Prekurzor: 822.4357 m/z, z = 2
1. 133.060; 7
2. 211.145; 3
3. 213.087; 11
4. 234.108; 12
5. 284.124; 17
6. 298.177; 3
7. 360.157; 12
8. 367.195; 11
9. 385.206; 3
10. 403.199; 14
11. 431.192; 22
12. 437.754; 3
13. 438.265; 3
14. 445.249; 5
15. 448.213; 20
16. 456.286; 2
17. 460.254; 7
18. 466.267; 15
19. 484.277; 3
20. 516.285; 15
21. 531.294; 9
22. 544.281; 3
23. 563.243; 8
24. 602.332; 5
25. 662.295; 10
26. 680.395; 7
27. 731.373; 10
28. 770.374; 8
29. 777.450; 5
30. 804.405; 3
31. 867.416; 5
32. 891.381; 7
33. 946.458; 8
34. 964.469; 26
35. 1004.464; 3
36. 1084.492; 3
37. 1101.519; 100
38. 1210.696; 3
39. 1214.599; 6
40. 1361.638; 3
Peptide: SPLSVPVPPPPAAAETN
Posterior probability: 99%
Modified residues: none | Molecular formula: C74H118N18O24 | Calculated mass: 1642.8566 Da | Share of listed intensity explained: 31% | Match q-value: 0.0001 | Measured neutral mass: 1642.857 Da | Order not shown by the fragments: S1-L3, P6-V7, P10-A13, A14-E15
Assigned peaks:
| m/z | ion |
|---|---|
| 133.060 | y1+ |
| 234.108 | y2+ |
| 298.177 | b3+ |
| 367.195 | b4-H2O+ |
| 385.206 | b4+ |
| 460.254 | internal PPPPA |
| 466.267 | b5-H2O+ |
| 484.277 | b5+ |
| 531.294 | internal PPPPAA |
| 680.395 | b7+ |
| 770.374 | y8+ |
| 777.450 | b8+ |
| 867.416 | y9+ |
| 946.458 | y10-H2O+ |
| 964.469 | y10+ |
| 1210.696 | b13+ |

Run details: The study covers Spodoptera frugiperda and Trichoplusia ni. Protease: trypsin. Peaks come from MaxQuant's processed lists, in which most multiply charged fragments are given as 1+.